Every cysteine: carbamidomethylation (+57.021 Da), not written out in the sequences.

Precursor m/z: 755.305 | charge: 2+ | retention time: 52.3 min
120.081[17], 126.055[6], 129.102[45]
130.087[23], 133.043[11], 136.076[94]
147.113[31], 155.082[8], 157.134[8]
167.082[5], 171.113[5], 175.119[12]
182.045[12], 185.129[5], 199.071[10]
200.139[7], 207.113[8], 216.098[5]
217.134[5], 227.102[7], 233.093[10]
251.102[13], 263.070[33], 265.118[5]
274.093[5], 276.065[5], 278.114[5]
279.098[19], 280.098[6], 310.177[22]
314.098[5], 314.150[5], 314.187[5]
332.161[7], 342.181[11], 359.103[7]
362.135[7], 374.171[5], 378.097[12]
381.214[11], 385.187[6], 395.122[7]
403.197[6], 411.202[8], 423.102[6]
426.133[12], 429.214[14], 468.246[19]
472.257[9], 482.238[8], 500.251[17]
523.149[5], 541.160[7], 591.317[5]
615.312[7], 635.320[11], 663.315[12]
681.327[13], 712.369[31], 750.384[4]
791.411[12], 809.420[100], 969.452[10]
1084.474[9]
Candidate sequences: {"YDM[+15.9949]DCPPFSAYK": "99%"}
Chemical formula: C67H92N14O22S2
Calculated mass: 1508.5952 Da
Share of listed intensity explained: 74%
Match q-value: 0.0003
From protein: Proline iminopeptidase (pip, Q73J01)
Protein's organism: Treponema denticola
Stretches of unproven order: Y1-D2
Interpreted peaks: y1 at 147.113, y2 at 310.177, y3 at 381.214, y4 at 468.246, y5 at 615.312, y6 at 712.369, y7 at 809.420, y8 at 969.452, y9 at 1084.474, b2 at 279.098, b3 at 426.133, b4 at 541.160, y1-H2O at 129.102, y1-NH3 at 130.087, y7-H2O at 791.411, b3-CH4SO at 362.135, b4-H2O at 523.149, a2 at 251.102, int(DM[+15.9949]) at 263.070, int(DC) at 276.065, int(PFS-H2O) at 314.150, int(PFS) at 332.161, int(PPF) at 342.181, int(DM[+15.9949]D) at 378.097, int(PFSA) at 403.197, int(M[+15.9949]DC) at 423.102, int(PPFS) at 429.214, int(PPFSA) at 500.251, int(PPFSAY) at 663.315, immonium F at 120.081, immonium C(cam) at 133.043, immonium Y at 136.076

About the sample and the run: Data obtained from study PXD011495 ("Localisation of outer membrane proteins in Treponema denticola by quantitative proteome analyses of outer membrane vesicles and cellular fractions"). Organism of origin: Treponema denticola ATCC 35405. Sample details: strain: ATCC 35405. The protein sample was treated with trypsin for digestion. The peptide ions were fragmented by HCD; the mass spectrometer was Q Exactive.